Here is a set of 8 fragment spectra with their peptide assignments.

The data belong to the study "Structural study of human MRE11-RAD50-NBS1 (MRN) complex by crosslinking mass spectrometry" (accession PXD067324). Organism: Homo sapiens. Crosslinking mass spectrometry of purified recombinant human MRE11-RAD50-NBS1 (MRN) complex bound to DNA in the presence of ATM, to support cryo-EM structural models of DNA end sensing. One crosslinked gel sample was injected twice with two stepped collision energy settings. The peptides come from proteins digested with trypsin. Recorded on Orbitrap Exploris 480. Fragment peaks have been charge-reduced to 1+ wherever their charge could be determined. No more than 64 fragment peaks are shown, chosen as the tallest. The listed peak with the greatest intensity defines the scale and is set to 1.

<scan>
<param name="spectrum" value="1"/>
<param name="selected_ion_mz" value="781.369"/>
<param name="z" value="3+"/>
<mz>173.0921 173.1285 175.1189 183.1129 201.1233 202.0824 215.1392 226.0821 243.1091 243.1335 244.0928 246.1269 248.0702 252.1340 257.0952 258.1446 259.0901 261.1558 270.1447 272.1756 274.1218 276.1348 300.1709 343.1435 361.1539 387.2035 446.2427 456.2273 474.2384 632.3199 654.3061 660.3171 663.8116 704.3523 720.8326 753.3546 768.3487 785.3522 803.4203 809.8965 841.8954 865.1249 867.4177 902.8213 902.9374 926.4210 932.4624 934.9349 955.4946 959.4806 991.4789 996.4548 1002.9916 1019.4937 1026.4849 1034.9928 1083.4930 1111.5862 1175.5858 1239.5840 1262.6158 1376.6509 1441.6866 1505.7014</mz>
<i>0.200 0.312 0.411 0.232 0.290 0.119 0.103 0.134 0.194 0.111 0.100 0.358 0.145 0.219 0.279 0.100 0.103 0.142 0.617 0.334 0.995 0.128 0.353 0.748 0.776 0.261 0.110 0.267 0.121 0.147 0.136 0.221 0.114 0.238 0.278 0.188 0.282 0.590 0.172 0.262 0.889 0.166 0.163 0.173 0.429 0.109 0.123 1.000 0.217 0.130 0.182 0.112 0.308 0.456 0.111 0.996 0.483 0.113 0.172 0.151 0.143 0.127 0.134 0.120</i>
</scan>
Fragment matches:
m/z 173.13: internal SL-CO
m/z 175.12: y1
m/z 183.11: internal SL-H2O
m/z 201.12: internal SL
m/z 202.08: internal NS
m/z 215.14: internal LE-CO
m/z 226.08: internal EN-H2O
m/z 243.13: internal LE
m/z 244.09: internal EN
m/z 246.13: a2
m/z 248.07: internal C(+57.02)S
m/z 272.18: internal LW-CO
m/z 274.12: b2
m/z 300.17: internal LW
m/z 343.14: b3-H2O
m/z 361.15: b3
m/z 387.20: internal SLW
m/z 446.24: a4
m/z 456.23: b4-H2O
m/z 474.24: b4
m/z 632.32: a5
m/z 654.31: y5
m/z 660.32: b5
m/z 663.81: y12++
m/z 704.35: y6-CH4SO
m/z 720.83: y13++
m/z 753.35: y14-CH4SO++
m/z 768.35: y6
m/z 785.35: y14++
m/z 803.42: y7-CH4SO
m/z 809.90: y15-CH4SO++
m/z 841.90: y15++
m/z 867.42: y7
m/z 902.94: y16-CH4SO++
m/z 926.42: y16-NH3++
m/z 932.46: y8-CH4SO
m/z 934.93: y16++
m/z 959.48: y17-CH4SO++
m/z 991.48: y17++
m/z 996.45: y8
m/z 1002.99: y18-CH4SO++
m/z 1019.49: y9-CH4SO
m/z 1026.48: y18-NH3++
m/z 1034.99: y18++
m/z 1083.49: y9
m/z 1175.59: y11-CH4SO
m/z 1239.58: y11
m/z 1262.62: y12-CH4SO
m/z 1376.65: y13-CH4SO
m/z 1505.70: y14-CH4SO
Shortlist:
  LC(+57.02)SLWLENSGVSEVNGM(+15.99)M(+15.99)KR	high
Molecular formula: C97H160N28O33S3; Theoretical neutral mass: 2341.0865 Da; Intensity explained: 84%; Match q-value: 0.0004; Order not shown by the fragments: L1-C2, G10-V11, G16-K19

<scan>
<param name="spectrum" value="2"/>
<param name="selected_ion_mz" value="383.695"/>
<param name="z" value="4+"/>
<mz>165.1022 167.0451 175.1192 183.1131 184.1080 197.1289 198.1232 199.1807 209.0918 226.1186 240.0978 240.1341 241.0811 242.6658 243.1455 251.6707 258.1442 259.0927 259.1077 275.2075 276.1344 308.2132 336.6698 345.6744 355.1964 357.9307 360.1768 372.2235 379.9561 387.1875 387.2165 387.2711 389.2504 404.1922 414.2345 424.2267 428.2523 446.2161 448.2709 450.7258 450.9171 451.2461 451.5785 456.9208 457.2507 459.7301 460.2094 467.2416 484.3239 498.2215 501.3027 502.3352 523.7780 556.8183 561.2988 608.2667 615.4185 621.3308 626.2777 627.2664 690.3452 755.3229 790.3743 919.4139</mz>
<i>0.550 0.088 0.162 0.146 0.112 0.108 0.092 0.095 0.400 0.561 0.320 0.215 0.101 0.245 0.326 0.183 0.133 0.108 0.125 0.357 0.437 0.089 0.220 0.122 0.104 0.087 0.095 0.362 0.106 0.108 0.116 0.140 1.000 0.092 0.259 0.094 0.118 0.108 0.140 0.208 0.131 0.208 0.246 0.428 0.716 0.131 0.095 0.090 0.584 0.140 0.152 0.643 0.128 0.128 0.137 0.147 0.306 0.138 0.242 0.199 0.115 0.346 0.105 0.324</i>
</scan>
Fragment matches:
m/z 336.67: y5-H2O++
m/z 345.67: y5++
m/z 387.22: y9+++
m/z 450.73: y7-H2O++
m/z 459.73: y7++
m/z 523.78: y8++
m/z 561.30: y4
m/z 690.35: y5
Shortlist:
  NEELKEVEEERK	fairly high
Molecular formula: C63H106N18O26; Theoretical neutral mass: 1530.7526 Da; Intensity explained: 8%; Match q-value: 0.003; Order not shown by the fragments: N1-E3, E6-V7, E9-K12

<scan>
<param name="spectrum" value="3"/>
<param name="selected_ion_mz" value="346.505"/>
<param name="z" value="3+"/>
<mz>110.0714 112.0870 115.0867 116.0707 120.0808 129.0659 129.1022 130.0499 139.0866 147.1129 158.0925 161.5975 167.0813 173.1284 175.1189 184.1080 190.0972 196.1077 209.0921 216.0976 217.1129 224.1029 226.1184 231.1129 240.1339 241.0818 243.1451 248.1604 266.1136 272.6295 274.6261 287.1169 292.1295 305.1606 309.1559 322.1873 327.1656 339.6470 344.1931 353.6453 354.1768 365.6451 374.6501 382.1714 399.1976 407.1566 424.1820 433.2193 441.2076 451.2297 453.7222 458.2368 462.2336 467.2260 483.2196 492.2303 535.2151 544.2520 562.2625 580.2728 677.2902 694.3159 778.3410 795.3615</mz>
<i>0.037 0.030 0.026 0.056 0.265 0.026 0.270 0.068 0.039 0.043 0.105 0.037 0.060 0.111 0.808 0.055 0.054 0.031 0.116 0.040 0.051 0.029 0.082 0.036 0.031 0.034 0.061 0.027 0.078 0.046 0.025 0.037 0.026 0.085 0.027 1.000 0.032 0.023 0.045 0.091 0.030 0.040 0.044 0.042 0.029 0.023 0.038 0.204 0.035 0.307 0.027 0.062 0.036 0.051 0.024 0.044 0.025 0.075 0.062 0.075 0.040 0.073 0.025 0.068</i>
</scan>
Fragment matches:
m/z 112.09: imm. R-NH3
m/z 120.08: imm. F
m/z 158.09: y1-NH3
m/z 161.60: y2++
m/z 175.12: y1
m/z 216.10: internal TN
m/z 217.11: y3-H2O++
m/z 226.12: y3++
m/z 243.15: b2
m/z 305.16: y2-NH3
m/z 322.19: y2
m/z 327.17: b3-NH3
m/z 344.19: b3
m/z 433.22: y3-H2O
m/z 441.21: b4-NH3
m/z 451.23: y3
m/z 453.72: y7-NH3++
m/z 458.24: b4
m/z 462.23: y7++
m/z 562.26: y4-H2O
m/z 580.27: y4
m/z 677.29: y5-NH3
m/z 694.32: y5
m/z 778.34: y6-NH3
m/z 795.36: y6
Shortlist:
  NKTNEEFR	high
Molecular formula: C43H68N14O16; Theoretical neutral mass: 1036.4938 Da; Intensity explained: 65%; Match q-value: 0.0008; Order not shown by the fragments: none

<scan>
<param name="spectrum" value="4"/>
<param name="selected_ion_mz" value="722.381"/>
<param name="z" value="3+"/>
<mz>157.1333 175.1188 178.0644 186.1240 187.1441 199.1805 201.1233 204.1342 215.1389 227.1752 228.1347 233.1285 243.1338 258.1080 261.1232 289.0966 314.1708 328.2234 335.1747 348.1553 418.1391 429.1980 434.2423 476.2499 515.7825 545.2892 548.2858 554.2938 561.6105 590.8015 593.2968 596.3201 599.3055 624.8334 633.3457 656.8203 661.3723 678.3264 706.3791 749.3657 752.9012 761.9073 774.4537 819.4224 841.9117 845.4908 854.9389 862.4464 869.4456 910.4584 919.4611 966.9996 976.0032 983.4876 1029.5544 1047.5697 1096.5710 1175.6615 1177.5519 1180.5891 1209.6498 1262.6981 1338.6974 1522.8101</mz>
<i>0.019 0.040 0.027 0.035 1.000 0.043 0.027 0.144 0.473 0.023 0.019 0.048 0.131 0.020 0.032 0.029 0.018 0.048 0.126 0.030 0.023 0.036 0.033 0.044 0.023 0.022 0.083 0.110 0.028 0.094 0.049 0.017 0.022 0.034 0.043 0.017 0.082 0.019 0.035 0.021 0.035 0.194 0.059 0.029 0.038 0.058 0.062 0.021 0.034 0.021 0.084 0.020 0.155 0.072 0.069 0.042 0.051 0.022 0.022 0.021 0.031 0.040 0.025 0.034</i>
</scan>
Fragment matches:
m/z 186.12: y2-H2O
m/z 187.14: a2
m/z 199.18: internal LL-CO
m/z 204.13: y2
m/z 215.14: b2
m/z 227.18: internal LL
m/z 228.13: internal LN
m/z 233.13: internal PY-CO
m/z 243.13: internal LE
m/z 261.12: internal PY
m/z 314.17: internal LEA
m/z 328.22: b3
m/z 335.17: y3
m/z 348.16: internal PYS
m/z 429.20: internal LEAD
m/z 434.24: y4
m/z 476.25: internal PYSK
m/z 548.29: y5
m/z 661.37: y6
m/z 678.33: internal PYSKW(+15.99)
m/z 749.37: internal PYSKW(+15.99)A
m/z 761.91: y13++
m/z 774.45: y7
m/z 819.42: y14++
m/z 845.49: y8
m/z 854.94: y15++
m/z 910.46: y16-H2O++
m/z 919.46: y16++
m/z 967.00: y17-H2O++
m/z 976.00: y17++
m/z 1047.57: y9
m/z 1175.66: y10
m/z 1262.70: y11
m/z 1522.81: y13
Shortlist:
  TLLEADPYSKW(+15.99)AILNVMGK	high
Molecular formula: C99H157N23O29S; Theoretical neutral mass: 2164.1238 Da; Intensity explained: 75%; Order not shown by the fragments: T1-L2, P7-Y8, G18-K19

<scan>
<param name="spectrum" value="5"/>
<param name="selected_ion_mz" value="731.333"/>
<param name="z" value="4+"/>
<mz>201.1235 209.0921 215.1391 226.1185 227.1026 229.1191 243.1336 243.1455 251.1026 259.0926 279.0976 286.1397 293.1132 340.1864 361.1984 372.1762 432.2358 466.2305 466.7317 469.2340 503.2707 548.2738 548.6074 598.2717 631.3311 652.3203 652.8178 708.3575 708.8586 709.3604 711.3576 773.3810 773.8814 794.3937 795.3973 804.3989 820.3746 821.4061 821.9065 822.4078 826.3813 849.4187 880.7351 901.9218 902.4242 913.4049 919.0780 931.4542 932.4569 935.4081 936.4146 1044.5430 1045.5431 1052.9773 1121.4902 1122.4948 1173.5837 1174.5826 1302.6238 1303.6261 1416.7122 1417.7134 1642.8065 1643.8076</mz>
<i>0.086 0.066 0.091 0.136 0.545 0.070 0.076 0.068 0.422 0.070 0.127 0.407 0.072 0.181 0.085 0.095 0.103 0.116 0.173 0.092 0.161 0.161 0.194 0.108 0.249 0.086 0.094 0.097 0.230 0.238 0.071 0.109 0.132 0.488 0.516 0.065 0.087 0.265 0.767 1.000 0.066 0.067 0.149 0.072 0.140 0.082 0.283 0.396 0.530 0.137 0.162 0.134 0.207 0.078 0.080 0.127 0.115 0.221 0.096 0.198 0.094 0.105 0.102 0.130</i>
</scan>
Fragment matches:
m/z 286.14: b3
m/z 340.19: internal PEL
m/z 361.20: y2
m/z 372.18: internal ELE
m/z 432.24: y3
m/z 466.23: y7++
m/z 503.27: y4
m/z 598.27: internal PELEE
m/z 631.33: y5
m/z 708.36: y11++
m/z 711.36: internal PELEEL
m/z 794.39: y6
m/z 821.41: y13++
m/z 931.45: y7
m/z 935.41: b8
m/z 936.41: b8 isotope
m/z 1044.54: y8
m/z 1121.49: b9
m/z 1173.58: y9
m/z 1302.62: y10
Shortlist:
  GLDYENKDWC(+57.02)PELEELHYQAAWR	high
Molecular formula: C131H184N34O41S; Theoretical neutral mass: 2921.3079 Da; Intensity explained: 30%; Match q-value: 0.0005; Order not shown by the fragments: G1-D3, Y4-D8, P11-E12, W22-R23

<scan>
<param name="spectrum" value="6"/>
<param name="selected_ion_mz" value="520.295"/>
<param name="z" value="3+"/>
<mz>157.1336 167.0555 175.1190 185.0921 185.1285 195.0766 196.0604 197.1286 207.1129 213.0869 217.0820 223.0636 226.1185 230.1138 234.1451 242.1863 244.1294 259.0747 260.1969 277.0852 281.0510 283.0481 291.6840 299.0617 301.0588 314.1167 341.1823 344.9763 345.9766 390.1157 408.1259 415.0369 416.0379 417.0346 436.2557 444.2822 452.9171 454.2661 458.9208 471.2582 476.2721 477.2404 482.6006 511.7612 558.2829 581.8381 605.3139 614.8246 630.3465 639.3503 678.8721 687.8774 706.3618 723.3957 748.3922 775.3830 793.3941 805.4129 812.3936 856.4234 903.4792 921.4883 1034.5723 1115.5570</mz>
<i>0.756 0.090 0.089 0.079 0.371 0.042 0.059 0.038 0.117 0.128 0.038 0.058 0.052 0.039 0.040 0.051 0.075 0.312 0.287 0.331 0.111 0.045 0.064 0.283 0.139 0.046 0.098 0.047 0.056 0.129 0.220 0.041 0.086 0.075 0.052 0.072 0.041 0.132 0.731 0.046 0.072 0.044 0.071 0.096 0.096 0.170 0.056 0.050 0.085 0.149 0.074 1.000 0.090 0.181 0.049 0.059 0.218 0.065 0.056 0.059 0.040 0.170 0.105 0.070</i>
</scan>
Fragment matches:
m/z 157.13: a2
m/z 185.09: internal PD-CO
m/z 185.13: b2
m/z 213.09: internal PD
m/z 217.08: internal ES
m/z 242.19: y2-H2O
m/z 244.13: internal DK
m/z 260.20: y2
m/z 341.18: internal PDK
m/z 454.27: internal PDKL
m/z 458.92: y12+++
m/z 476.27: y4
m/z 482.60: y13+++
m/z 581.84: y10++
m/z 605.31: y5
m/z 630.35: y11-H2O++
m/z 639.35: y11++
m/z 678.87: y12-H2O++
m/z 687.88: y12++
m/z 706.36: y6
m/z 723.40: y13++
m/z 775.38: y7-H2O
m/z 793.39: y7
m/z 903.48: y8-H2O
m/z 921.49: y8
m/z 1034.57: y9
Shortlist:
  LAPDKLKSTESELK	high
Molecular formula: C68H119N17O24; Theoretical neutral mass: 1557.8614 Da; Intensity explained: 61%; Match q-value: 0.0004; Order not shown by the fragments: S11-E12, L13-K14

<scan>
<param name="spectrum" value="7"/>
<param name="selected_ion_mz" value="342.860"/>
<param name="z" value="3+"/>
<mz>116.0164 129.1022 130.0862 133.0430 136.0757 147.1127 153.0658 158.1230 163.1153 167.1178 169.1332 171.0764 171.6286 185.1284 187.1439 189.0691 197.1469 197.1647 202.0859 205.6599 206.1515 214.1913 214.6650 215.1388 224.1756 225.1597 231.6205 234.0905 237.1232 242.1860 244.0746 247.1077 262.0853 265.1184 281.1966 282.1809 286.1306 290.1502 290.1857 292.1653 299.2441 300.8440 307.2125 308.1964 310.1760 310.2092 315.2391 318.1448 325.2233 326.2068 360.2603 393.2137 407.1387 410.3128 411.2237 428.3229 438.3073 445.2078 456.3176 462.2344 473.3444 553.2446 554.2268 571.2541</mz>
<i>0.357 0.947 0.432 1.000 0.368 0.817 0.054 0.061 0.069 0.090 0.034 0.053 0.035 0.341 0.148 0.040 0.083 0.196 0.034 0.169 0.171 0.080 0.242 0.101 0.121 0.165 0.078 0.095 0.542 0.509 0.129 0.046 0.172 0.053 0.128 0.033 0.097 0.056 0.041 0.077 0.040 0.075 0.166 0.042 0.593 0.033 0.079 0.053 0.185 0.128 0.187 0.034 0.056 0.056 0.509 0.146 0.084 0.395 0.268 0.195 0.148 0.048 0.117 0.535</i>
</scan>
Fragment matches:
m/z 129.10: y1-H2O
m/z 130.09: y1-NH3
m/z 133.04: imm. C(cam)
m/z 136.08: imm. Y
m/z 147.11: y1
m/z 163.12: b3-H2O++
m/z 187.14: internal LT-CO
m/z 214.19: a2
m/z 215.14: internal LT
m/z 224.18: b2-H2O
m/z 225.16: b2-NH3
m/z 234.09: internal C(+57.02)T-CO
m/z 237.12: internal TY-CO
m/z 242.19: b2
m/z 244.07: internal C(+57.02)T-H2O
m/z 247.11: internal TY-H2O
m/z 262.09: internal C(+57.02)T
m/z 265.12: internal TY
m/z 286.13: y4++
m/z 292.17: y2-H2O
m/z 310.18: y2
m/z 315.24: a3
m/z 325.22: b3-H2O
m/z 326.21: b3-NH3
m/z 393.21: y3-H2O
m/z 411.22: y3
m/z 428.32: a4
m/z 438.31: b4-H2O
m/z 456.32: b4
m/z 553.24: y4-H2O
m/z 554.23: y4-NH3
m/z 571.25: y4
Shortlist:
  KLTIC(+57.02)TYK	high
Molecular formula: C46H79N11O13S; Theoretical neutral mass: 1025.5580 Da; Intensity explained: 70%; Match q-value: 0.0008; Order not shown by the fragments: K1-L2, T3-I4

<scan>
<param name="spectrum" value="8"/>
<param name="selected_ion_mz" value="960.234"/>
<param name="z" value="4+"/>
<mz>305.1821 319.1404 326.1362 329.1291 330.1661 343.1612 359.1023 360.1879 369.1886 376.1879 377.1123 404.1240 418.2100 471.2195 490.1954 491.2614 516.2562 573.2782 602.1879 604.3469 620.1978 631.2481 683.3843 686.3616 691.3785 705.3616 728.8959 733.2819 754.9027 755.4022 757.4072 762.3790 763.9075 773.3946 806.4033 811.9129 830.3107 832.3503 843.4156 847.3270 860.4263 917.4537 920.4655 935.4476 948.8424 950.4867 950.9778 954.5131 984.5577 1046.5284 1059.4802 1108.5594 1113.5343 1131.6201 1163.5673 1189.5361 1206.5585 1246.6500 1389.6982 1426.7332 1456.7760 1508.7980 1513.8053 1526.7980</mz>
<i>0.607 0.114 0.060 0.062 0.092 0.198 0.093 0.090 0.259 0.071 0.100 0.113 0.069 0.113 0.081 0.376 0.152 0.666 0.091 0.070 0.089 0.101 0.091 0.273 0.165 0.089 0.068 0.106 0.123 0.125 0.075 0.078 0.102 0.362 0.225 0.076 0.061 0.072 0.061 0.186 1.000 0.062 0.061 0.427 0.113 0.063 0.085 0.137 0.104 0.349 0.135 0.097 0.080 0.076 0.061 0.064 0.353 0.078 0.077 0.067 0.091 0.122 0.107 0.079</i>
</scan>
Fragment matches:
m/z 683.38: y6
m/z 728.90: y13++
m/z 757.41: y14++
m/z 762.38: b14++
m/z 811.91: b15++
m/z 984.56: y9
m/z 1108.56: y21++
m/z 1113.53: b21++
m/z 1131.62: y10
m/z 1246.65: y11
m/z 1456.78: y13
m/z 1513.81: y14
Shortlist:
  MAINHTGEKEVLEAVGSC(+57.02)LGEVGPIDFSTIAIQHSK	fairly high
Molecular formula: C166H269N45O55S2; Theoretical neutral mass: 3836.9077 Da; Intensity explained: 10%; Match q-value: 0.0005; Order not shown by the fragments: M1-A14, G16-E21, P24-I25, S28-I30, A31-K36